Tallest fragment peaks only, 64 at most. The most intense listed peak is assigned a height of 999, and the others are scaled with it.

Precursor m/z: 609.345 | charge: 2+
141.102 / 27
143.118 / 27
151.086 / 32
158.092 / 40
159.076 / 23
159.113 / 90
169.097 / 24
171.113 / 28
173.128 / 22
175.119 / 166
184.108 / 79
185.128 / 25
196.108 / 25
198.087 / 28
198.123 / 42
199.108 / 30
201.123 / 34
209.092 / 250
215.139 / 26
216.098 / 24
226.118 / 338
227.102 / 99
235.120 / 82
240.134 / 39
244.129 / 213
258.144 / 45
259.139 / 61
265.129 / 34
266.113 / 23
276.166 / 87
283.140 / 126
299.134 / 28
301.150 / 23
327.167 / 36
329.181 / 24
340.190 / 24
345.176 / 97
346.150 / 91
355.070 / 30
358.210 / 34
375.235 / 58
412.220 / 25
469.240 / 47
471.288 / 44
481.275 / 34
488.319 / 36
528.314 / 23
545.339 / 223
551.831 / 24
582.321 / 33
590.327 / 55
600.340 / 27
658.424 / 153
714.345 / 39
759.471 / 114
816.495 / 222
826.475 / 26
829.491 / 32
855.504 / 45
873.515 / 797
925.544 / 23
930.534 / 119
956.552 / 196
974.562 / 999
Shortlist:
1. DKTGGTLGLVTR, probability 0.99
PTMs: none
Molecular formula: C51H92N16O18
Monoisotopic mass: 1216.6776 Da
Matched intensity: 73%
Ion assignments:
141.102 / 27 ?
143.118 / 27 LG-CO internal
151.086 / 32 ?
158.092 / 40 y1-NH3
159.076 / 23 TG internal
159.113 / 90 ?
169.097 / 24 ?
171.113 / 28 LG internal
173.128 / 22 VT-CO internal
175.119 / 166 y1
184.108 / 79 ?
185.128 / 25 ?
196.108 / 25 ?
198.087 / 28 TGG-H2O internal
198.123 / 42 ?
199.108 / 30 ?
201.123 / 34 VT internal
209.092 / 250 ?
215.139 / 26 TL internal
216.098 / 24 TGG internal
226.118 / 338 b2-H2O
227.102 / 99 b2-NH3
235.120 / 82 ?
240.134 / 39 ?
244.129 / 213 b2
258.144 / 45 ?
259.139 / 61 y2-NH3
265.129 / 34 ?
266.113 / 23 ?
276.166 / 87 y2
283.140 / 126 ?
299.134 / 28 ?
301.150 / 23 ?
327.167 / 36 b3-H2O
329.181 / 24 GGTL internal
340.190 / 24 ?
345.176 / 97 b3
346.150 / 91 ?
355.070 / 30 ?
358.210 / 34 y3-NH3
375.235 / 58 y3
412.220 / 25 ?
469.240 / 47 ?
471.288 / 44 y4-NH3
481.275 / 34 ?
488.319 / 36 y4
528.314 / 23 y5-NH3
545.339 / 223 y5
551.831 / 24 y11²⁺
582.321 / 33 ?
590.327 / 55 ?
600.340 / 27 parent-H2O²⁺
658.424 / 153 y6
714.345 / 39 ?
759.471 / 114 y7
816.495 / 222 y8
826.475 / 26 ?
829.491 / 32 ?
855.504 / 45 y9-H2O
873.515 / 797 y9
925.544 / 23 ?
930.534 / 119 ?
956.552 / 196 y10-H2O
974.562 / 999 y10

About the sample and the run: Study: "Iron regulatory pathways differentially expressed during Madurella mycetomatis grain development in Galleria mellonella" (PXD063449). The sample originates from Madurella mycetomatis. Conditions of this sample: strain: MM55; material: mycelia; treatment: iron limitation; time: 7 days; medium: iron-deplete yeast nitrogen base with glucose and glutamine, pH 6.5; extract: SDS lysate, FASP tryptic digest. Digestion was done with trypsin. Spectra were recorded on Q Exactive using HCD fragmentation.